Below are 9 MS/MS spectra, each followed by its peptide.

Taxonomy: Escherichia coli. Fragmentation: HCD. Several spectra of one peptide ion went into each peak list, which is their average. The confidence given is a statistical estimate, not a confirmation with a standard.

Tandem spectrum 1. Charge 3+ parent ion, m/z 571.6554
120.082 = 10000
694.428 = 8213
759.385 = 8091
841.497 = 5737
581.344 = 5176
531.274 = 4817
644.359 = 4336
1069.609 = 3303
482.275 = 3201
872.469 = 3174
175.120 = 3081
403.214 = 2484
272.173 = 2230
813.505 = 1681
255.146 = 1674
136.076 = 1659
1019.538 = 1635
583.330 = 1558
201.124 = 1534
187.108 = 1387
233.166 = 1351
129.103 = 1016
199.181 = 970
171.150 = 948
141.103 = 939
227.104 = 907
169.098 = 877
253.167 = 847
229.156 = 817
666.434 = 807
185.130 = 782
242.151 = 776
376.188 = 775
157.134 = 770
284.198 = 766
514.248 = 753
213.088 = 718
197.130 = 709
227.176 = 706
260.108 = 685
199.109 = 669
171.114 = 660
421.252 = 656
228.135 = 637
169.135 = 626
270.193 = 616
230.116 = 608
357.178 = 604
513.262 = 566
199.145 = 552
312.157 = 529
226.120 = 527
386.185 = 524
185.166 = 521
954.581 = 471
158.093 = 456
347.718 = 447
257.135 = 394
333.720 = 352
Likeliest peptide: LRPDVLFLDIQMPR
Confidence in the match: very strong, 99%
Bonds covered: 11 of 13
Interpreted peaks:
m/z 120.082: imm F
m/z 158.093: y1-NH3
m/z 175.120: y1
m/z 213.088: int PD
m/z 242.151: int IQ
m/z 253.167: b2-NH3
m/z 255.146: y2-NH3
m/z 260.108: int QM
m/z 270.193: b2
m/z 272.173: y2
m/z 312.157: int PDV
m/z 347.718: b6(2+)
m/z 357.178: int DIQ
m/z 376.188: int FLD
m/z 386.185: y3-NH3
m/z 403.214: y3
m/z 421.252: b7(2+)
m/z 482.275: b4
m/z 513.262: y4-H2O
m/z 514.248: y4-NH3
m/z 531.274: y4
m/z 581.344: b5
m/z 644.359: y5
m/z 666.434: a6
m/z 694.428: b6
m/z 759.385: y6
m/z 813.505: a7
m/z 841.497: b7
m/z 872.469: y7
m/z 954.581: b8
m/z 1019.538: y8
m/z 1069.609: b9

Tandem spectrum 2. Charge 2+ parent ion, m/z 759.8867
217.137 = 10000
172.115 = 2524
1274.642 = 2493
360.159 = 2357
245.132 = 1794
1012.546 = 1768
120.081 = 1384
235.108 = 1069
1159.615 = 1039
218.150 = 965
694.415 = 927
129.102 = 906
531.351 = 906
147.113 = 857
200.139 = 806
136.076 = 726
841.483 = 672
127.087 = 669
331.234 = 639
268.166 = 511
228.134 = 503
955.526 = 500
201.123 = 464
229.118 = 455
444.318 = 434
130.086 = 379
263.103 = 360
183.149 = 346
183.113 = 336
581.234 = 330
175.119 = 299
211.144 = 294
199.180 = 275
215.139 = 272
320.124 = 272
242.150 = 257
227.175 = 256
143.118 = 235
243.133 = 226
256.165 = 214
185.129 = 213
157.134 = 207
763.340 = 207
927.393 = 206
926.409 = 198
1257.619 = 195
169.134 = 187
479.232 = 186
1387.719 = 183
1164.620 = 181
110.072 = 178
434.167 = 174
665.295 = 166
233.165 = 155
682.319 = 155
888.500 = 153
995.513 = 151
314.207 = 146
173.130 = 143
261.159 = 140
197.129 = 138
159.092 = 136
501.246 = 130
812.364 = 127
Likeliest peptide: MIDFGNFYSLIAK
Confidence in the match: very strong, 99%
Bonds covered: 12 of 12
Interpreted peaks:
m/z 120.081: imm F
m/z 129.102: y1-H2O
m/z 130.086: y1-NH3
m/z 136.076: imm Y
m/z 147.113: y1
m/z 157.134: int IA-CO
m/z 185.129: int IA
m/z 199.180: int LI-CO
m/z 200.139: y2-H2O
m/z 201.123: y2-NH3
m/z 217.137: a2
m/z 218.150: y2
m/z 227.175: int LI
m/z 229.118: int ID
m/z 235.108: int DF-CO
m/z 245.132: b2
m/z 263.103: int DF
m/z 314.207: y3-NH3
m/z 320.124: int DFG
m/z 331.234: y3
m/z 360.159: b3
m/z 434.167: int DFGN
m/z 444.318: y4
m/z 531.351: y5
m/z 694.415: y6
m/z 841.483: y7
m/z 955.526: y8
m/z 995.513: y9-NH3
m/z 1012.546: y9
m/z 1159.615: y10
m/z 1257.619: y11-NH3
m/z 1274.642: y11
m/z 1387.719: y12

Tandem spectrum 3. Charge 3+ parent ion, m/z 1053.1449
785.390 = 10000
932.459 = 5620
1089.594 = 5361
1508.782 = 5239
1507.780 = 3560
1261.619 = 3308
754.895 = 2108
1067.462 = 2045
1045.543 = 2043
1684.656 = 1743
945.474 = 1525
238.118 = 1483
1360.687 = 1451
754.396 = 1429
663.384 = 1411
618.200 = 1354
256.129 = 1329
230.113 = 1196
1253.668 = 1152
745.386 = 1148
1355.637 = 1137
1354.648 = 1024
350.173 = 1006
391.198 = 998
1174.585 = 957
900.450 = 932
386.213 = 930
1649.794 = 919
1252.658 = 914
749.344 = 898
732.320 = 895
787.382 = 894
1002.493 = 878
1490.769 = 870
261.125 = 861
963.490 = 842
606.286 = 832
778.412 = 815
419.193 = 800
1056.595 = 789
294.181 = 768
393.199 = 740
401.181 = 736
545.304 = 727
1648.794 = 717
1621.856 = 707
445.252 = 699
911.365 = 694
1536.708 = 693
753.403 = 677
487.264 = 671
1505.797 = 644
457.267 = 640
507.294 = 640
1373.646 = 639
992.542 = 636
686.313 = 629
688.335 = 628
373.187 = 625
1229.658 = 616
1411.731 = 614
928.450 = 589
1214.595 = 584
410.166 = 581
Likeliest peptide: MIGFC(cam)SSQGVTNDDGDIVSELFPNEAQAR
Confidence in the match: strong, 90%
Bonds covered: 10 of 28
Interpreted peaks:
m/z 393.199: y7(2+)
m/z 445.252: y4
m/z 688.335: y6
m/z 785.390: y7
m/z 932.459: y8
m/z 1045.543: y9
m/z 1067.462: b10
m/z 1174.585: y10
m/z 1261.619: y11
m/z 1360.687: y12
m/z 1684.656: b16

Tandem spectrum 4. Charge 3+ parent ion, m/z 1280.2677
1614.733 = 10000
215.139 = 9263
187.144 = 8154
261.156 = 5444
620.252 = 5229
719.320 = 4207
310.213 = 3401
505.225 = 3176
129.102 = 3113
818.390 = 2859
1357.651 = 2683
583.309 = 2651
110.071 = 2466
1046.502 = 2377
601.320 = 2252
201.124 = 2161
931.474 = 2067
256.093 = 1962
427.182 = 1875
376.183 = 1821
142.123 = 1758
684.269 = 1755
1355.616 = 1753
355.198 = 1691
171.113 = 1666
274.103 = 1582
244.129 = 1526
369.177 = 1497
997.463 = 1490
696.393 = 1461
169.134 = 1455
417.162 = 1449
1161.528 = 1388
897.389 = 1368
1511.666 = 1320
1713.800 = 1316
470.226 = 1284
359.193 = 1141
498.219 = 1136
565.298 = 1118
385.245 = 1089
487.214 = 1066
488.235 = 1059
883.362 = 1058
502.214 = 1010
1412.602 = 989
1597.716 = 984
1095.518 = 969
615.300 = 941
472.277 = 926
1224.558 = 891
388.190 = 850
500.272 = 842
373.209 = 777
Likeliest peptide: LTIGTDIDTAEVLEEMGAEHVPC(cam)PVDDIVVDEDNK
Confidence in the match: strong, 90%
Bonds covered: 15 of 34
Interpreted peaks:
m/z 110.071: imm H
m/z 129.102: y1-H2O
m/z 171.113: int IG
m/z 187.144: a2
m/z 215.139: b2
m/z 244.129: y2-NH3
m/z 256.093: int GTD-H2O
m/z 261.156: y2
m/z 274.103: int GTD
m/z 310.213: b3-H2O
m/z 373.209: int TIGT
m/z 376.183: y3
m/z 385.245: b4
m/z 417.162: int DTAE
m/z 427.182: int PVDD
m/z 487.214: y4-H2O
m/z 505.225: y4
m/z 583.309: b6-H2O
m/z 601.320: b6
m/z 620.252: y5
m/z 684.269: int PC(cam)PVDD
m/z 696.393: b7-H2O
m/z 719.320: y6
m/z 818.390: y7
m/z 931.474: y8
m/z 1046.502: y9
m/z 1161.528: y10
m/z 1357.651: y12
m/z 1597.716: y14-NH3
m/z 1614.733: y14
m/z 1713.800: y15

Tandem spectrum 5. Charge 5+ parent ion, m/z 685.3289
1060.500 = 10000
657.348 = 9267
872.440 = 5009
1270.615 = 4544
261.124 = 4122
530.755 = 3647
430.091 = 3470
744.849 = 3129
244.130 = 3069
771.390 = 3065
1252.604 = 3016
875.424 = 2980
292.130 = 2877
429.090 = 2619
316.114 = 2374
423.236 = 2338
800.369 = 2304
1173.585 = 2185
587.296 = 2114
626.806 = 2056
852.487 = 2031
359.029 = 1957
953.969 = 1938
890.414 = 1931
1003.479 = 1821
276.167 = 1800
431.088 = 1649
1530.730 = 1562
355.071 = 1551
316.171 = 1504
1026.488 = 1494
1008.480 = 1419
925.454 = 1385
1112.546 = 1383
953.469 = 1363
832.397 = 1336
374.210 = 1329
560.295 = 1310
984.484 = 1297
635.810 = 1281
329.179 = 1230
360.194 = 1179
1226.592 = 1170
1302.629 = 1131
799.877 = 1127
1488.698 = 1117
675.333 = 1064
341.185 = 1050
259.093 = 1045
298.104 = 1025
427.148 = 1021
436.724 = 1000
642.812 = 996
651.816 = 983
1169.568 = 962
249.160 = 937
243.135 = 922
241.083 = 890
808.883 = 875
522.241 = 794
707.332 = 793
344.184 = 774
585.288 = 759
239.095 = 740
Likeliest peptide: MLAMVLHGMQGTPYIYQGEEIGMTNPHFTR
Confidence in the match: very strong, 99%
Bonds covered: 19 of 29
Interpreted peaks:
m/z 241.083: int EE-H2O
m/z 243.135: int EI
m/z 259.093: int EE
m/z 261.124: int PY
m/z 276.167: y2
m/z 292.130: int YQ
m/z 298.104: int GEE-H2O
m/z 316.114: int GEE
m/z 316.171: b3
m/z 329.179: y5(2+)
m/z 374.210: int PYI
m/z 423.236: y3
m/z 436.724: y7(2+)
m/z 522.241: y9-NH3(2+)
m/z 530.755: y9(2+)
m/z 560.295: y4
m/z 585.288: b11(2+)
m/z 587.296: y10(2+)
m/z 626.806: b12-H2O(2+)
m/z 635.810: b12(2+)
m/z 642.812: y11-H2O(2+)
m/z 651.816: y11(2+)
m/z 657.348: y5
m/z 675.333: b13-H2O(2+)
m/z 707.332: y12-H2O(2+)
m/z 744.849: y13(2+)
m/z 771.390: y6
m/z 799.877: y14-H2O(2+)
m/z 800.369: y14-NH3(2+)
m/z 808.883: y14(2+)
m/z 872.440: y7
m/z 890.414: y15(2+)
m/z 984.484: b9
m/z 1003.479: y8
m/z 1060.500: y9
m/z 1112.546: b10
m/z 1169.568: b11
m/z 1173.585: y10
m/z 1252.604: b12-H2O
m/z 1270.615: b12
m/z 1302.629: y11
m/z 1488.698: y13
m/z 1530.730: b14

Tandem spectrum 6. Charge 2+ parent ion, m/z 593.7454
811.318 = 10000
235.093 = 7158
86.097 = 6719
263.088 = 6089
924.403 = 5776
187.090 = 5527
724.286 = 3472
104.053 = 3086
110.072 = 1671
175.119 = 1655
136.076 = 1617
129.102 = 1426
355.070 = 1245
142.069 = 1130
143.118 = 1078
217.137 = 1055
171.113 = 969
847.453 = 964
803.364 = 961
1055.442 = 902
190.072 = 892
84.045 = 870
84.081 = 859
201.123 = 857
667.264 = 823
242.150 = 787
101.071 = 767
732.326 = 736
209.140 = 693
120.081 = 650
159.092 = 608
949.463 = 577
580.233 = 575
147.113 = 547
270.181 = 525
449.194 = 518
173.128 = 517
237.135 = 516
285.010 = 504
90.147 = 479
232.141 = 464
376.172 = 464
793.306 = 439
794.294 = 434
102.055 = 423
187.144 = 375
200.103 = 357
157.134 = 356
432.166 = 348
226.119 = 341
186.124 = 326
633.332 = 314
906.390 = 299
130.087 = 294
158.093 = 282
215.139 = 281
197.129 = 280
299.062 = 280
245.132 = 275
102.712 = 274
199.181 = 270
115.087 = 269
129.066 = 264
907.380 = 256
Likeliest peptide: MMISGSMC(cam)NR
Confidence in the match: very strong, 99%
Bonds covered: 8 of 9
Interpreted peaks:
m/z 86.097: imm L/I
m/z 104.053: imm M
m/z 158.093: y1-NH3
m/z 173.128: int IS-CO
m/z 175.119: y1
m/z 201.123: int IS
m/z 217.137: int MI-CO
m/z 235.093: a2
m/z 245.132: int MI
m/z 263.088: b2
m/z 376.172: b3
m/z 432.166: y3-NH3
m/z 449.194: y3
m/z 580.233: y4
m/z 667.264: y5
m/z 724.286: y6
m/z 793.306: y7-H2O
m/z 794.294: y7-NH3
m/z 811.318: y7
m/z 906.390: y8-H2O
m/z 907.380: y8-NH3
m/z 924.403: y8
m/z 1055.442: y9

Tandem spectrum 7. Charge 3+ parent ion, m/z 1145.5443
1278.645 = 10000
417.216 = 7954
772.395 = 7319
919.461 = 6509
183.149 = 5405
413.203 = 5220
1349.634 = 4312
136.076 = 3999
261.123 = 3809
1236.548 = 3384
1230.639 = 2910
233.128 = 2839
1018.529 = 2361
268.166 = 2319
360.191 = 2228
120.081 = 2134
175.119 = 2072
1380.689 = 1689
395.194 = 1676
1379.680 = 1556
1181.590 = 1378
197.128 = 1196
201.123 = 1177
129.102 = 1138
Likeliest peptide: LTAAC(cam)FDRWDLPLSDMYTPYVFPSENGLR
Confidence in the match: strong, 90%
Bonds covered: 9 of 28
Interpreted peaks:
m/z 120.081: imm F
m/z 136.076: imm Y
m/z 175.119: y1
m/z 197.128: b2-H2O
m/z 201.123: int LS
m/z 233.128: int PY-CO
m/z 261.123: int PY
m/z 268.166: b3-H2O
m/z 360.191: int PYV
m/z 413.203: int PLSD
m/z 772.395: y7
m/z 919.461: y8
m/z 1018.529: y9
m/z 1181.590: y10
m/z 1236.548: b10
m/z 1278.645: y11
m/z 1349.634: b11
m/z 1379.680: y12
m/z 1380.689: y12 13C

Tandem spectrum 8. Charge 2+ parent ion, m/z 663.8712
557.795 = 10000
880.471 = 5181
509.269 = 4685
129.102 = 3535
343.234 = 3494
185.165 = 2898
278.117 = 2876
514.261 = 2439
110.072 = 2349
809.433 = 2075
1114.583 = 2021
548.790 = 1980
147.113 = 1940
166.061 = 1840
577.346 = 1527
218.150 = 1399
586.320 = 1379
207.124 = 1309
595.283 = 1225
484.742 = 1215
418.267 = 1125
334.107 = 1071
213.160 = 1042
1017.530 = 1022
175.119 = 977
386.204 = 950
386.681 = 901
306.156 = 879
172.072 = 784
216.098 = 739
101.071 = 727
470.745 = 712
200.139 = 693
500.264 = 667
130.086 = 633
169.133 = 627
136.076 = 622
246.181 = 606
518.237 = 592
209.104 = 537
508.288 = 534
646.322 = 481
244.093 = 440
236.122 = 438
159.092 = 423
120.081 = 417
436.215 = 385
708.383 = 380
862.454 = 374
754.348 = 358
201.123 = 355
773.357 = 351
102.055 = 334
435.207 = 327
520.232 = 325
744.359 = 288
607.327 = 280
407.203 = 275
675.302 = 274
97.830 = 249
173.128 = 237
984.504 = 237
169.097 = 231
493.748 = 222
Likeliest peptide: LVPHATMPHPVK
Confidence in the match: very strong, 99%
Bonds covered: 10 of 11
Interpreted peaks:
m/z 110.072: imm H
m/z 129.102: y1-H2O
m/z 130.086: y1-NH3
m/z 147.113: y1
m/z 185.165: a2
m/z 209.104: int HA
m/z 213.160: b2
m/z 246.181: y2
m/z 306.156: int PHA
m/z 343.234: y3
m/z 407.203: int PHAT
m/z 500.264: y9-H2O(2+)
m/z 509.269: y9(2+)
m/z 548.790: y10-H2O(2+)
m/z 557.795: y10(2+)
m/z 577.346: y5
m/z 607.327: y11(2+)
m/z 708.383: y6
m/z 809.433: y7
m/z 862.454: y8-H2O
m/z 880.471: y8
m/z 984.504: b9
m/z 1017.530: y9
m/z 1114.583: y10

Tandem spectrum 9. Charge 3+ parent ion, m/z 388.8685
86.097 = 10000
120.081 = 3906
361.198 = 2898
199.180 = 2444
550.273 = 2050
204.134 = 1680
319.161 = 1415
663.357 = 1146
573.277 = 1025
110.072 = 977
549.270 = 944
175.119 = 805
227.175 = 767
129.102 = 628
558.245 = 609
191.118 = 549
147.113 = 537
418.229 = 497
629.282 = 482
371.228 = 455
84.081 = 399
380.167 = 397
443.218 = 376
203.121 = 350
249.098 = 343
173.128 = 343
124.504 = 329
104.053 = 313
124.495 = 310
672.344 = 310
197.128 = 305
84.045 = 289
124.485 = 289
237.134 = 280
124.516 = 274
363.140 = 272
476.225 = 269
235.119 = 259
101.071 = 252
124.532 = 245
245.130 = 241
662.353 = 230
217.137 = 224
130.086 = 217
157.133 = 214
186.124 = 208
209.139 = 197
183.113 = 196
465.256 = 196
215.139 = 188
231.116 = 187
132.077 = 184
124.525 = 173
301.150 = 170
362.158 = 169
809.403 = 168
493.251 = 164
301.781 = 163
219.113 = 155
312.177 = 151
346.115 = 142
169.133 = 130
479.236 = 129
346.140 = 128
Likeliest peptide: LNQHVPDWR
Confidence in the match: very strong, 99%
Bonds covered: 6 of 8
Interpreted peaks:
m/z 84.045: imm Q-NH3
m/z 86.097: imm L/I
m/z 101.071: imm Q
m/z 110.072: imm H
m/z 175.119: y1
m/z 361.198: y2
m/z 380.167: int NQH
m/z 465.256: a4
m/z 476.225: y3
m/z 479.236: int NQHV
m/z 493.251: b4
m/z 573.277: y4
m/z 672.344: y5
m/z 809.403: y6